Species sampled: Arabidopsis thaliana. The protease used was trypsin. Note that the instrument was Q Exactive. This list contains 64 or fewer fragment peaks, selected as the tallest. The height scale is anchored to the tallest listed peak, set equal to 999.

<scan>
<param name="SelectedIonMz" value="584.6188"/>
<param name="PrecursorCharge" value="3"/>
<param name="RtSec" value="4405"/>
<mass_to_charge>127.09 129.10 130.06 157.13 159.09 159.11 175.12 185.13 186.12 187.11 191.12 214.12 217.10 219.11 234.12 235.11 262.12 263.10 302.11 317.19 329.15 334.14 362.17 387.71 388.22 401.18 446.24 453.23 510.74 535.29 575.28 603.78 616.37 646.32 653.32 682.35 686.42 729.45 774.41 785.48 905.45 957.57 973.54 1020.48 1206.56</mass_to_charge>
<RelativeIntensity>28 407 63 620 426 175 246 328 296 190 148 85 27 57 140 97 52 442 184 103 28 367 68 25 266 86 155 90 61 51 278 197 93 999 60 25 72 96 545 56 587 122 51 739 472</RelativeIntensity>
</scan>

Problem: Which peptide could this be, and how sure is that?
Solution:
- LAFDVWDMKAEEAAR, probability 0.99

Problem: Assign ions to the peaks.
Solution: a2 = 157.13, imm(W) = 159.09, y1 = 175.12, b2 = 185.13, int(AF-28) = 191.12, int(AF) = 219.11, int(FD-28) = 235.11, int(FD) = 263.10, int(WD) = 302.11, y3 = 317.19, int(AFD) = 334.14, int(FDV) = 362.17, y7^2 = 387.71, int(DVW) = 401.18, y4 = 446.24, y8^2 = 453.23, y9^2 = 510.74, y5 = 575.28, y10^2 = 603.78, y6 = 646.32, y11^2 = 653.32, y7 = 774.41, y8 = 905.45, y9 = 1020.48, y10 = 1206.56

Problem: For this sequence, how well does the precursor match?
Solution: m/z (calc) = 584.6189; error = -0.2 ppm.

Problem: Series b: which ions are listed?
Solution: b2.